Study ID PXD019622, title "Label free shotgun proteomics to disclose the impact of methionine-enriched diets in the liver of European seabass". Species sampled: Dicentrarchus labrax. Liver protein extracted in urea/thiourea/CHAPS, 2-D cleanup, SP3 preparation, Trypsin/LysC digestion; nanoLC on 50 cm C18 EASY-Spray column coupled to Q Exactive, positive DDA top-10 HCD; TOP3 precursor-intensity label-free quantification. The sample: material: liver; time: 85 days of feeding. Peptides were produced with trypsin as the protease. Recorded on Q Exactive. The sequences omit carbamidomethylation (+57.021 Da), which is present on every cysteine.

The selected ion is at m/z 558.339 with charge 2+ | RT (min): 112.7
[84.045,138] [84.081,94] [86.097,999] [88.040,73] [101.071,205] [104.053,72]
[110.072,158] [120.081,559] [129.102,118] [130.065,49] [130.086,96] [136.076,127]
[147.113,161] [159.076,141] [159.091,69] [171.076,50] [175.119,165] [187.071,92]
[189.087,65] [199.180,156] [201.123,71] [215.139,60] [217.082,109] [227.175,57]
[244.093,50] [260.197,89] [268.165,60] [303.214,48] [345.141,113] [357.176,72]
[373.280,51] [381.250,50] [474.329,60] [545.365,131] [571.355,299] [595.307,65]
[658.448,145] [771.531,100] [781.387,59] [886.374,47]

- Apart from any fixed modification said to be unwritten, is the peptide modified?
  The answer is no.

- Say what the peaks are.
  m/z 147.11: y1 +K
m/z 260.20: y2 +L
m/z 373.28: y3 +L
m/z 474.33: y4 +T
m/z 545.37: y5 +A
m/z 658.45: y6 +L
m/z 771.53: y7 +L
m/z 217.08: b2 +TD
m/z 345.14: b3 +Q
m/z 129.10: y1-18
m/z 130.09: y1-17
m/z 189.09: a2
m/z 357.18: DQL internal
m/z 84.05: imm(Q-17)
m/z 84.08: imm(K-17)
m/z 86.10: imm(L/I)
m/z 88.04: imm(D)
m/z 101.07: imm(Q)

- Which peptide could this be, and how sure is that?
  TDQLLATLLK (prob. 0.99)

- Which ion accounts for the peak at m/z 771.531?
  The ion observed at m/z 771.531 is y7. It represents the last 7 residues (LLATLLK), charge 1+.

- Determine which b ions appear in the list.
  b2 and b3.

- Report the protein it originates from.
  Dynactin subunit 1 (LOC127379281, A0A8C4EDC8), residues 1122 to 1131.